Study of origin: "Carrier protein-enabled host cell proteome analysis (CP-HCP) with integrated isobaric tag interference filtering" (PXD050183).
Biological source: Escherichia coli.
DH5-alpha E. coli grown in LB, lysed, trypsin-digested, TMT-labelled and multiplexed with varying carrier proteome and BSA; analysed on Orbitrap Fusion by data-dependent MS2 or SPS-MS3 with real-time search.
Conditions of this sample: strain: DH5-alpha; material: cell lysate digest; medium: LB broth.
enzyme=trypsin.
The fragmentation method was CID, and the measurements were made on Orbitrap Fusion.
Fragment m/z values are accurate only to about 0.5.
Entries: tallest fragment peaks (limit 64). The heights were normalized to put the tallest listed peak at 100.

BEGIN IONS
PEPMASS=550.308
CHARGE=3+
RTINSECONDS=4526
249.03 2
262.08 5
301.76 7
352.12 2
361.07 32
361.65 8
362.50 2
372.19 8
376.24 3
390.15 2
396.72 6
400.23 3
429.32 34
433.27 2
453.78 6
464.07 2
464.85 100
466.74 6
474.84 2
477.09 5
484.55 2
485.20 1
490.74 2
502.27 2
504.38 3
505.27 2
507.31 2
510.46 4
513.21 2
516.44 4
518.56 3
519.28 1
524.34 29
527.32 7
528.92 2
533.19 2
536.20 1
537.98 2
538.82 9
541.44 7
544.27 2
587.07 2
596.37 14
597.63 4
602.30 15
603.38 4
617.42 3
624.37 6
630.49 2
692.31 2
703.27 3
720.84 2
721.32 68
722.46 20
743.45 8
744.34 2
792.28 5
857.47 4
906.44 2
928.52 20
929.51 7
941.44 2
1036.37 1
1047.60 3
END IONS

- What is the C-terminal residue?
  The residue is arginine (R).

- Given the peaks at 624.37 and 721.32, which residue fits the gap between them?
  Taking the difference yields 96.95, in agreement with proline (P), residue mass 97.05.

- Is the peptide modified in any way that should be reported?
  Modified: yes (a TMT 6/10/11-plex tag on the N-terminus).

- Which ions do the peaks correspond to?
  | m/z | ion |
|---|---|
| 390.15 | y3 +NTR |
| 624.37 | y5 +FS |
| 721.32 | y6 +P |
| 361.07 | y6^2 |
| 396.72 | y7^2 +A |
| 906.44 | y8 +N |
| 453.78 | y8^2 |
| 527.32 | y9^2 +F |
| 400.23 | b2 +(tmt)-GI |
| 596.37 | b4 +PV |
| 743.45 | b5 +F |
| 857.47 | b6 +N |
| 429.32 | b6^2 |
| 928.52 | b7 +A |
| 464.85 | b7^2 |
| 630.49 | b10^2 +PFS |
| 722.46 | y6 M+1 |
| 744.34 | b5 M+1 |
| 929.51 | b7 M+1 |

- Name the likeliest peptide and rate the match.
  (tmt)-GIPVFNAPFSNTR
Estimated probability: 0.99